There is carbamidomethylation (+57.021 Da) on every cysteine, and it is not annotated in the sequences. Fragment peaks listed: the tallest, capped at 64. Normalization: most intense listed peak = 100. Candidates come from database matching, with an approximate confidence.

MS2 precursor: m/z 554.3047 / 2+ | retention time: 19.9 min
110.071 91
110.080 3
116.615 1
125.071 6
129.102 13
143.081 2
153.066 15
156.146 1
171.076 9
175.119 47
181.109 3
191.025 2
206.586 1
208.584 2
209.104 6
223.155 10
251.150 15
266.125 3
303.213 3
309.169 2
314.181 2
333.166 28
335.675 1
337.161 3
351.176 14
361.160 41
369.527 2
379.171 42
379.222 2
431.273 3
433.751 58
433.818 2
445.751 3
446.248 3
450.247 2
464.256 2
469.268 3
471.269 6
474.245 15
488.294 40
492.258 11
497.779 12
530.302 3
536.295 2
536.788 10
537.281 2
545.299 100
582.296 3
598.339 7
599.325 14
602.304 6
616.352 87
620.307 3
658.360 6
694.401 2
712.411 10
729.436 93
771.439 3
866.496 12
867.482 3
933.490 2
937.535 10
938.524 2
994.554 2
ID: [Acetyl]-AGAHLQGGAKR
ID confidence: more likely than not, 80%
Precursor neutral mass: 1106.595 Da
Peak assignments:
175.119	y1
303.213	y2
431.273	y4
488.294	y5
616.352	y6
729.436	y7
866.496	y8
433.751	y8²⁺
937.535	y9
469.268	y9²⁺
994.554	y10
497.779	y10²⁺
171.076	b2
379.171	b4
492.258	b5
933.490	b10
471.269	y5-NH3
599.325	y6-NH3
712.411	y7-NH3
153.066	b2-H2O
361.160	b4-H2O
474.245	b5-H2O
602.304	b6-H2O
143.081	a2
351.176	a4
545.299	parent-H2O²⁺
181.109	internal-AH-CO
209.104	internal-AH
223.155	internal-HL-CO
251.150	internal-HL
266.125	internal-GAH
314.181	internal-GGAK
450.247	internal-AHLQ
110.071	imm. H

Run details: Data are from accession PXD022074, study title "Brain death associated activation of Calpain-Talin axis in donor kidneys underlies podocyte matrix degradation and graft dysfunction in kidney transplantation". The sample material stems from Homo sapiens. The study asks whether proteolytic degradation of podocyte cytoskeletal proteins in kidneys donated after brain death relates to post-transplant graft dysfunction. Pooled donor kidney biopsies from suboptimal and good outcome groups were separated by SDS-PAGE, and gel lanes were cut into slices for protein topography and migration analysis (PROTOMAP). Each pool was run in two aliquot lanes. Sample details: run type: fraction series; material: kidney cortex biopsy, pooled; fraction: gel slice 16. The protein sample was treated with trypsin for digestion. Recorded on Q Exactive HF.